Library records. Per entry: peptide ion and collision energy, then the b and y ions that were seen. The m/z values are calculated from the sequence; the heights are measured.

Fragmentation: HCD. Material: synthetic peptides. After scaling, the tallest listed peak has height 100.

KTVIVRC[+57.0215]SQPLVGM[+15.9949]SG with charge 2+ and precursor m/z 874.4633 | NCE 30
{163.071, 5} <y2>|{310.107, 16} <y3>|{367.128, 18} <y4>|{466.197, 17} <y5>|{536.800, 25} <b9 2+>|{585.327, 38} <b10 2+>|{641.869, 60} <b11 2+>|{676.333, 69} <y7>|
{691.403, 68} <b12 2+>|{697.472, 9} <b6>|{719.914, 24} <b13 2+>|{793.431, 20} <b14 2+>|{944.535, 10} <b8>|{1072.593, 100} <b9>|{1207.556, 8} <y11>|{1282.730, 42} <b11>|
{1306.624, 8} <y12>|{1381.798, 33} <b12>|{1438.820, 12} <b13>